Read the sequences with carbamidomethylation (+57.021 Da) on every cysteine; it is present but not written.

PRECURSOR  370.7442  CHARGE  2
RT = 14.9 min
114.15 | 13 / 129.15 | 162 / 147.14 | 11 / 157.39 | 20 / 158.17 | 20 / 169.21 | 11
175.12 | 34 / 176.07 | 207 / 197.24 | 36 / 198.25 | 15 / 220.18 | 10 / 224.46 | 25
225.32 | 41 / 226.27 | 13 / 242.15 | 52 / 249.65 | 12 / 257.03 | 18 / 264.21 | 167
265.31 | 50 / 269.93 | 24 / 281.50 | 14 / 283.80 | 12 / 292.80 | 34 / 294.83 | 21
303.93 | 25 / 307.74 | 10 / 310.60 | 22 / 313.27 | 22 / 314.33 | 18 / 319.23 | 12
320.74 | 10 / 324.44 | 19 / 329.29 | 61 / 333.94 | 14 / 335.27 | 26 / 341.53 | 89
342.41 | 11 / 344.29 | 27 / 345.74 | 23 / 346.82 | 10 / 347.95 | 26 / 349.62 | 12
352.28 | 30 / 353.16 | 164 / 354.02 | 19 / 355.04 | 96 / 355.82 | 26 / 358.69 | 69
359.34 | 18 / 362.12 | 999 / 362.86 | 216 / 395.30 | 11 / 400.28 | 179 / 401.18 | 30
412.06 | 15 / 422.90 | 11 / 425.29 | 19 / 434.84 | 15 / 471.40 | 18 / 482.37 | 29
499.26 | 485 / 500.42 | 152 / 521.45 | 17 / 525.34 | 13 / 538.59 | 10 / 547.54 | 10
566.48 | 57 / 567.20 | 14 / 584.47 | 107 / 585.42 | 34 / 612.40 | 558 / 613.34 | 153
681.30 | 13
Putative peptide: KLVAGPR, probability 98%
Formula: C33H61N11O8; Calculated mass: 739.4705 Da; Matched intensity: 59%; Bonds covered: 5 of 6; Source protein: Flagellum targeting protein kharon1 (Tb10.6k15.1500, Q38A80); Order taken from the database: G5-P6
Identified fragments: 158.17: y1-NH3 | 175.12: y1 | 225.32: b2-NH3 | 242.15: b2 | 313.27: a3 | 329.29: y3 | 341.53: b3 | 362.12: precursor-H2O(2+) | 400.28: y4 | 401.18: y4 isotope | 482.37: y5-NH3 | 499.26: y5 | 500.42: y5 isotope | 566.48: b6 | 612.40: y6 | 613.34: y6 isotope

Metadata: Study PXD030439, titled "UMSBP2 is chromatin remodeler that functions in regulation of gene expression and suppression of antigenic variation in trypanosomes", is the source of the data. The sample under study is from Trypanosoma brucei. Experimental condition: material: cell lysate; treatment: affinity pull-down with TbUMSBP2 bait; extract: high-salt eluate, SDS-PAGE gel band, tryptic digest. Peptides were generated by digestion with trypsin. Precursors were fragmented using CID; instrument: LTQ Orbitrap. Low-resolution MS/MS; allow 0.5 m/z on fragment masses.